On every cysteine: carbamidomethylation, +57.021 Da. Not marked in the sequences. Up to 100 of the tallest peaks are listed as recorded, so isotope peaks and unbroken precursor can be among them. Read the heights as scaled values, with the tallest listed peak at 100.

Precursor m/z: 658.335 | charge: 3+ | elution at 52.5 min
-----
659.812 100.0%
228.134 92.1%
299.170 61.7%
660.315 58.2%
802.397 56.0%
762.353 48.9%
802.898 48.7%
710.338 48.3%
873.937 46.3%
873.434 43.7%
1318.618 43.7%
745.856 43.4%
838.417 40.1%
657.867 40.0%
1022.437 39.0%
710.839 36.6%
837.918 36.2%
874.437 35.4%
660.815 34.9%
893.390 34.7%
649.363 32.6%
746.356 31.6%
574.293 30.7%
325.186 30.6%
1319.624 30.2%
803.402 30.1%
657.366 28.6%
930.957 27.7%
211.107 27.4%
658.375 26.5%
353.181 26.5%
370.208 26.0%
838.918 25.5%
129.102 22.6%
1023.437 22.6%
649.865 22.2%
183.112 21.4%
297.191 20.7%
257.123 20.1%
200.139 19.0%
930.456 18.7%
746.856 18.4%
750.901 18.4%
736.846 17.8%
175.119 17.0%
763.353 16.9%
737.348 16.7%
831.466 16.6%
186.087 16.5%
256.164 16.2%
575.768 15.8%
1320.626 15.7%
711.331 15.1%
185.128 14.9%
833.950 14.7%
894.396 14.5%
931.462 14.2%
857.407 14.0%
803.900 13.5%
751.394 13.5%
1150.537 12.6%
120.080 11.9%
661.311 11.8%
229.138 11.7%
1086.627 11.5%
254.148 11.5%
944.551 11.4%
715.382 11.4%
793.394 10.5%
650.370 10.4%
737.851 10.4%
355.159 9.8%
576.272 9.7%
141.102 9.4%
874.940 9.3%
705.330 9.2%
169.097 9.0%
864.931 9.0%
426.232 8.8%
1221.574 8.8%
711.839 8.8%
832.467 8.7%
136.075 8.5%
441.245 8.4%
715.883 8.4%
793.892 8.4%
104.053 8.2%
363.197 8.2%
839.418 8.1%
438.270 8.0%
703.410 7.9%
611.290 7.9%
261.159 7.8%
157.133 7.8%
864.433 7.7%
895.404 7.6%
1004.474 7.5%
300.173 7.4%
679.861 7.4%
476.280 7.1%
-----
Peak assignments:
104.053  imm(M)
141.102  int PA-CO
157.133  int AL-CO
169.097  int PA
175.119  y1
185.128  int AL
186.087  int NA
200.139  a2
211.107  b2-NH3
228.134  b2
229.138  b2 M+1
256.164  int AAL
257.123  int NAA
297.191  int PAK
299.170  b3
300.173  b3 M+1
353.181  b4-NH3
370.208  b4
426.232  int PAKE
476.280  b10++
574.293  y5
575.768  y10++
576.272  y10++ M+1
611.290  y11++
705.330  y6
710.338  y13++
710.839  y13++ M+1
736.846  y14-H2O++
737.348  y14-H2O++ M+1
737.851  y14-H2O++ M+2
745.856  y14++
746.356  y14++ M+1
746.856  y14++ M+2
762.353  y7
763.353  y7 M+1
793.394  y15-H2O++
793.892  y15-H2O++ M+1
802.397  y15++
802.898  y15++ M+1
803.402  y15++ M+2
803.900  y15++ M+3
837.918  y16++
838.417  y16++ M+1
838.918  y16++ M+2
839.418  y16++ M+3
864.433  y17-H2O++
864.931  y17-H2O++ M+1
873.434  y17++
873.937  y17++ M+1
874.437  y17++ M+2
874.940  y17++ M+3
893.390  y8
894.396  y8 M+1
895.404  y8 M+2
930.456  y18++
930.957  y18++ M+1
931.462  y18++ M+2
1022.437  y9
1023.437  y9 M+1
1150.537  y10
1221.574  y11
1318.618  y12
1319.624  y12 M+1
1320.626  y12 M+2
Putative peptide: LNAALATPAKEMGMGNVER
Confidence in the match: confident
Lower-ranked matches: none close
Mods: none
Formula: C82H141N25O27S2
Matched intensity: 69%
Cleavages seen: 15 of 18
From protein: Midasin (MDN1, Q9NU22)
Residues: 4206-4224
Organism: Homo sapiens
Observed mass: 1971.983 Da
Order not fixed by the main ion series: G15-E18

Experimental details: Material from Homo sapiens was analysed. The sample: extract: whole proteome; method: triplex SILAC (light/medium/heavy), basic reversed-phase fractionation, Q Exactive; silac mix: light lenalidomide 1 uM, medium lenalidomide 10 uM, heavy DMSO; fraction: 08. enzyme=trypsin. Fragmentation by HCD.